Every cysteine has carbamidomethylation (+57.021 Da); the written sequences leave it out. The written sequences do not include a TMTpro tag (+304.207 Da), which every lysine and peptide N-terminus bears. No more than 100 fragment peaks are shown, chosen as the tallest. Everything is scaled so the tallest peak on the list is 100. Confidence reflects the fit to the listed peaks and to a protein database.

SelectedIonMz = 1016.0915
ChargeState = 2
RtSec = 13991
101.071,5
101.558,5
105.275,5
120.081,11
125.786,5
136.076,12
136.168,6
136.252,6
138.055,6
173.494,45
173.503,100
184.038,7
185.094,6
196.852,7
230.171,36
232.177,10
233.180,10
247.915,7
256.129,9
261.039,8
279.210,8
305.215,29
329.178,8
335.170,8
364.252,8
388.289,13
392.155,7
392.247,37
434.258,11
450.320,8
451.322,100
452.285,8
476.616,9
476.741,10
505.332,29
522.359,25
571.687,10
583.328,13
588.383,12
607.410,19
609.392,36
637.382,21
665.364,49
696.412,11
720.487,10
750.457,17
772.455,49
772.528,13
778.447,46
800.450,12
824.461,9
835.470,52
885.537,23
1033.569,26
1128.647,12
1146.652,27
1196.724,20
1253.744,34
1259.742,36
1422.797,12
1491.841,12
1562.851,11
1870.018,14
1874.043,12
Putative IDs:
1. SLCLGPTLIYSAK 0.99
Modified residues: only the fixed ones
Formula: C80[13C]14H157N17[15N]4O25S
Theoretical neutral mass: 2030.1731 Da
Mass error: -2.3 ppm
Matched intensity: 56%
Backbone bonds with an ion: 11 of 12
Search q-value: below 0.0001
Species: Mus musculus
Neutral mass: 2030.168 Da
Residues whose order the peaks leave open: P6-T7
Peak annotations: 136.076 [Imm-Y], 256.129 [int(GPT)], 305.215 [tag ion], 364.252 [a1], 392.247 [b1], 451.322 [y1], 505.332 [b2], 522.359 [y2], 609.392 [y3], 665.364 [b3], 750.457 [a4], 772.455 [y4], 778.447 [b4], 835.470 [b5], 885.537 [y5], 1033.569 [b7], 1128.647 [b8-H2O], 1146.652 [b8], 1196.724 [y8], 1253.744 [y9], 1259.742 [b9], 1422.797 [b10], 1562.851 [b12-H2O]

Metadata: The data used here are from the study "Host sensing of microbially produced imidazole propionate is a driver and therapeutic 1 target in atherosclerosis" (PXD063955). The biological material was derived from Mus musculus. Protease for the digest: trypsin. Instrument: Orbitrap Fusion; fragmentation: HCD.